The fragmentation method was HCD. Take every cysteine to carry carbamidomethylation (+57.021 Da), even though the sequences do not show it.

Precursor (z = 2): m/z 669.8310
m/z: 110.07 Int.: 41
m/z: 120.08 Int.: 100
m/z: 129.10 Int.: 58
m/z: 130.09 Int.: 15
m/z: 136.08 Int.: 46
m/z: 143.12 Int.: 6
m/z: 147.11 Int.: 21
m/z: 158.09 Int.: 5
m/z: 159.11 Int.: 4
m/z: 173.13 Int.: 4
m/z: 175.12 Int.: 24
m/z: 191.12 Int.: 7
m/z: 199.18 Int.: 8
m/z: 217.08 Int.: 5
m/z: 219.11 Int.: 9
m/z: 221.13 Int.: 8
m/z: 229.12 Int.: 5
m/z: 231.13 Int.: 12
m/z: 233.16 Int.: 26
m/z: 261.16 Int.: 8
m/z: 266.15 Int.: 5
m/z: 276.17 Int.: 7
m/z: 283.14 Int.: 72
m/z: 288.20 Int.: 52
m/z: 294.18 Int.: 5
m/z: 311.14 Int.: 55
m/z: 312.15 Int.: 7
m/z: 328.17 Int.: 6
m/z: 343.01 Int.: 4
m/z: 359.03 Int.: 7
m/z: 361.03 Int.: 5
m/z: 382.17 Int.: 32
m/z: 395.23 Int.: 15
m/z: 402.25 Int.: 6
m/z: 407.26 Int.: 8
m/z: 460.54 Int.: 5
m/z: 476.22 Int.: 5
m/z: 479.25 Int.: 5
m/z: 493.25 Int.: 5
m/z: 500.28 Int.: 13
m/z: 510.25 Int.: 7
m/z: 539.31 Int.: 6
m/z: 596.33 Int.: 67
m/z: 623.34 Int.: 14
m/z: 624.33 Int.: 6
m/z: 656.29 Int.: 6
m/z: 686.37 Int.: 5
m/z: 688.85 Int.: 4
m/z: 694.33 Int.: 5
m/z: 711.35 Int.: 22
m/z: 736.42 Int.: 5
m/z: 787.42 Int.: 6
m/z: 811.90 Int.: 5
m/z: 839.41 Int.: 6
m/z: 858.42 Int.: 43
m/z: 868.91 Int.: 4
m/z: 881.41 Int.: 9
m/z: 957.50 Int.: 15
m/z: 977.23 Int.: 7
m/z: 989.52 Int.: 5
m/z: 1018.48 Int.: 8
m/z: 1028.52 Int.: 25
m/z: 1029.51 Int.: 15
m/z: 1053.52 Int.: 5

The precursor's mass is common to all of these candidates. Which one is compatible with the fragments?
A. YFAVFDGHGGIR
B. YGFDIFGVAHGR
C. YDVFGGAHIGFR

Answer: A

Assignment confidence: 0.99
Fragment matches: immonium H 110.07; immonium F 120.08; immonium Y 136.08; y1-NH3 158.09; y1 175.12; int. FA-CO 191.12; int. FA 219.11; a2 283.14; y2 288.20; b2 311.14; b3 382.17; y4 402.25; y9(2+) 479.25; y5 539.31; y6 596.33; y7 711.35; y8 858.42; y9 957.50; y10 1028.52